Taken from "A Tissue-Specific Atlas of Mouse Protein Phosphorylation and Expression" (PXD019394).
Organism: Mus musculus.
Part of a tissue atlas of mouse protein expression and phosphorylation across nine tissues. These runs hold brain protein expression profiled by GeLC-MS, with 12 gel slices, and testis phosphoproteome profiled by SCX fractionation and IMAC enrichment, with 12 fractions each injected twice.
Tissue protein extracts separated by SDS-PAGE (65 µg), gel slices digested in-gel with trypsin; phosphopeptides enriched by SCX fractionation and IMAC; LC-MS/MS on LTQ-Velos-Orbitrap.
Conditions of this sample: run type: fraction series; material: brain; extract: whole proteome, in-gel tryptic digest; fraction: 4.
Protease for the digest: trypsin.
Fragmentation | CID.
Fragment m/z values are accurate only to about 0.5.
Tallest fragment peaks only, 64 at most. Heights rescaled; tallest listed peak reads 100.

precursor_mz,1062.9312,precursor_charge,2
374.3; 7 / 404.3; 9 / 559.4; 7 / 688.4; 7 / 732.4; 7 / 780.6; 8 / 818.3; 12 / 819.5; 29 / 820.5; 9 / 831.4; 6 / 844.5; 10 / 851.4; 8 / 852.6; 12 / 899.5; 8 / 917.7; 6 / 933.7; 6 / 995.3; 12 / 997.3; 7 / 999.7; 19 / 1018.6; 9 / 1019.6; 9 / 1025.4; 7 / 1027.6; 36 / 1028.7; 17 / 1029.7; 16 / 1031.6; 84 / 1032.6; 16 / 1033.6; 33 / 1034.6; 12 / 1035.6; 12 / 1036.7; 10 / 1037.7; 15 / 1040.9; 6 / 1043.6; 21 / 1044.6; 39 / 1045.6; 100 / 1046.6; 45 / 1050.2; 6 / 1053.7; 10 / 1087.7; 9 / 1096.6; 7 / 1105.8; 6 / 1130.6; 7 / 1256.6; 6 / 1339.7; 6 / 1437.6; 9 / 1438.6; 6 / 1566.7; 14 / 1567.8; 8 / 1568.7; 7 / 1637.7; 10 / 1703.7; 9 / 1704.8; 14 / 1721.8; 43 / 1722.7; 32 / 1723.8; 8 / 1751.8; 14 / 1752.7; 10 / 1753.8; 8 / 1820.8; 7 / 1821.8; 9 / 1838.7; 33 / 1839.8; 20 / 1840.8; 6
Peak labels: 374.3 -> y4 | 404.3 -> b4 | 559.4 -> y6 | 688.4 -> y7 | 851.4 -> y8 | 1025.4 -> b11-H2O | 1043.6 -> b11 | 1130.6 -> b12 | 1256.6 -> b14-H2O | 1437.6 -> b15 | 1438.6 -> b15 M+1 | 1566.7 -> b16 | 1637.7 -> b17 | 1703.7 -> y18-H2O | 1704.8 -> y18-NH3 | 1721.8 -> y18 | 1722.7 -> y18 M+1 | 1751.8 -> b18 | 1752.7 -> b18 M+1 | 1820.8 -> b19-H2O | 1821.8 -> b19-NH3 | 1838.7 -> b19 | 1839.8 -> b19 M+1
Proposed peptide: TSSQPGPGDSESGSYEANSPGN
How sure: good
Molecular formula: C84H125N25O40
Theoretical neutral mass: 2123.8516 Da
Precursor mass error: -1.7 ppm
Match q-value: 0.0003